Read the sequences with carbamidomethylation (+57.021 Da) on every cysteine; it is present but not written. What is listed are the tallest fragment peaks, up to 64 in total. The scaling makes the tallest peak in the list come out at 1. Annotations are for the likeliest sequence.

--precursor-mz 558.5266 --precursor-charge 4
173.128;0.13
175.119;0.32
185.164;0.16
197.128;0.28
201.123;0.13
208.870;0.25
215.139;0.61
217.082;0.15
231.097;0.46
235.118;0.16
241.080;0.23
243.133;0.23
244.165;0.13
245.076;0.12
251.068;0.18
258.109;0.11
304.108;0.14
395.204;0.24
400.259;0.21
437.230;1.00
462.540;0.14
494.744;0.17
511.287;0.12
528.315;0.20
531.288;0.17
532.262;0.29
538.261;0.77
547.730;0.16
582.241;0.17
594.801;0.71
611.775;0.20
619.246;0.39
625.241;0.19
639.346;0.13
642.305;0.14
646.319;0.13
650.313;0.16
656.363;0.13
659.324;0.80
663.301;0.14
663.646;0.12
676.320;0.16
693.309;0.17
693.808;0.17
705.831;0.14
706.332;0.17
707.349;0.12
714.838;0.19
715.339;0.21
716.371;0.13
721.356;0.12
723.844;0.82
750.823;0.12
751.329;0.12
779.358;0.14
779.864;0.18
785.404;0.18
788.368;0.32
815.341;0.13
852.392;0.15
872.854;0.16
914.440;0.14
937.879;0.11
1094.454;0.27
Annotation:
mz,ion
175.12,y1
531.29,y4
646.32,y5
437.23,y7^2
494.74,y8^2
538.26,y9^2
594.80,y10^2
659.32,y11^2
723.84,y12^2
788.37,y13^2
852.39,y14^2
400.26,b4
528.32,b5
656.36,b6
785.40,b7
914.44,b8
715.34,b13^2
650.31,y11-H2O^2
714.84,y12-H2O^2
779.36,y13-H2O^2
779.86,y13-NH3^2
511.29,b5-NH3
639.35,b6-NH3
706.33,b13-H2O^2
173.13,internal LS-CO
201.12,internal LS
215.14,internal EL-CO
217.08,internal DE-CO
243.13,internal EL
245.08,internal DE
258.11,internal QE
Assignment: KSALQQEEELSDARDELNR
Match probability: 99%
Close rivals: none in contention
Modified residues: none
Chemical formula: C90H151N29O37
Error: -2.4 ppm
Intensity explained: 60%
Bond coverage: 13 of 18
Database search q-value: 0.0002
Measured neutral mass: 2230.077 Da
Residues whose order the peaks leave open: K1-L4, E16-N18

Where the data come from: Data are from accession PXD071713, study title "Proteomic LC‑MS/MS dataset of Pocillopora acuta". Derived from Pocillopora acuta. Enzyme used for proteolysis: trypsin. Peptides were fragmented with HCD and the spectra were recorded on Q Exactive HF.